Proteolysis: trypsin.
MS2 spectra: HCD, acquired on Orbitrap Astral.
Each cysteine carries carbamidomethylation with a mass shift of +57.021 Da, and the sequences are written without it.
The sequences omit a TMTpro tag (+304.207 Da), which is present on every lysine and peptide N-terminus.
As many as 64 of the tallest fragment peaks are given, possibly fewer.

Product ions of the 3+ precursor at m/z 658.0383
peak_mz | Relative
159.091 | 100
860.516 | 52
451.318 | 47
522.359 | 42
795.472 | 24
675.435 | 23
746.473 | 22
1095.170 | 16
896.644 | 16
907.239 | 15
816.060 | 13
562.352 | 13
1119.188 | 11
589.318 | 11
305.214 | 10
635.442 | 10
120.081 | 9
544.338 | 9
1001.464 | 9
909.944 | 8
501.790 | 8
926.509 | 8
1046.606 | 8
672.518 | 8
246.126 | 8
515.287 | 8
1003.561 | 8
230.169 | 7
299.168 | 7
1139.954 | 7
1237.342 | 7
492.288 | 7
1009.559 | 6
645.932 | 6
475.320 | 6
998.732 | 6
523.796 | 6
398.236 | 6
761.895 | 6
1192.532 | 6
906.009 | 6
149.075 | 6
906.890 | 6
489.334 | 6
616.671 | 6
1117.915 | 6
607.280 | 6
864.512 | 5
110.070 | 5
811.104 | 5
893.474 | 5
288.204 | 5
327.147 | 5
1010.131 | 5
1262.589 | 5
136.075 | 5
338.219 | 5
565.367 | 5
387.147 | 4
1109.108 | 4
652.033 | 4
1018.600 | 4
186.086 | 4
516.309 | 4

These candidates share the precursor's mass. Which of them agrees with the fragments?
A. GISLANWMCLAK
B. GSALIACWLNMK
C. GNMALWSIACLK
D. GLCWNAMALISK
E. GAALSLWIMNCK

GISLANWMCLAK (A). Count of matched b and y ions: 12 for A, 2 for B, 3 for C, 2 for D and 1 for E.

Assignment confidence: confident
Fragment ions: imm. W at 159.091; internal-AN at 186.086; intact tag at 305.214; y4++ at 398.236; y1+ at 451.318; b2+ at 475.320; y2+ at 522.359; b3-H2O+ at 544.338; b3+ at 562.352; y3+ at 635.442; precursor-H2O+++ at 652.033; b4+ at 675.435; b5+ at 746.473; y4+ at 795.472; b6+ at 860.516; y5+ at 926.509; a7+ at 1018.600; b7+ at 1046.606